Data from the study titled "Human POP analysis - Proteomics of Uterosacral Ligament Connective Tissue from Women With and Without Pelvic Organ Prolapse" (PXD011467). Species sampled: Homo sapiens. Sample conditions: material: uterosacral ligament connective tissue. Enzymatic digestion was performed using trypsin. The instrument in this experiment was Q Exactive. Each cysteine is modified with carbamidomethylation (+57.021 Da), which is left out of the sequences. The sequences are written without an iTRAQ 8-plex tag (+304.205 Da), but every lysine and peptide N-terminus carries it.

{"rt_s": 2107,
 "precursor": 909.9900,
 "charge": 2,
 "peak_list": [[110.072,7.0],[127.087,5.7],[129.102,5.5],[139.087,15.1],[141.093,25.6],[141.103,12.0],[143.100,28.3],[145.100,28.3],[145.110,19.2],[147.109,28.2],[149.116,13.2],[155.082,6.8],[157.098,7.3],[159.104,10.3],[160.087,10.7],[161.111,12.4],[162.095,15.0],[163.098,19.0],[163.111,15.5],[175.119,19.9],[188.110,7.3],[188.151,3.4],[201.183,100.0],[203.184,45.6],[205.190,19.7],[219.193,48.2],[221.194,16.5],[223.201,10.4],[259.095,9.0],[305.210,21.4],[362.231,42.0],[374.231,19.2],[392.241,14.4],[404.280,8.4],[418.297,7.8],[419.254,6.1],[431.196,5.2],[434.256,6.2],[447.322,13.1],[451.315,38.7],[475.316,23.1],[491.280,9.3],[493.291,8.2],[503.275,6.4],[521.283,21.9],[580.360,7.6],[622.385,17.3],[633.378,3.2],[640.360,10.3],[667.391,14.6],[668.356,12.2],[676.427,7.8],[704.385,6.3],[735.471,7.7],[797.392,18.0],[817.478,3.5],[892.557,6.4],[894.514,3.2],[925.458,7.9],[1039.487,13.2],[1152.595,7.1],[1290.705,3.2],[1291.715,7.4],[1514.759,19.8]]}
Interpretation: SEFEQNLSEK, 0.99
Monoisotopic mass: 1817.9621 Da | Error: +1.9 ppm | Explained intensity: 21% | Bonds covered: 9 of 9 | Protein: MICOS complex subunit MIC60 (IMMT, Q16891) | Position in protein: 507-516 | Observed mass: 1817.965 Da | Order not fixed by the main ion series: none
Labelled peaks:
| m/z | ion |
|---|---|
| 451.32 | y1 |
| 580.36 | y2 |
| 667.39 | y3 |
| 894.51 | y5 |
| 392.24 | b1 |
| 521.28 | b2 |
| 668.36 | b3 |
| 797.39 | b4 |
| 925.46 | b5 |
| 1039.49 | b6 |
| 1152.60 | b7 |
| 503.28 | b2-H2O |
| 493.29 | a2 |
| 640.36 | a3 |
| 305.21 | cleaved tag |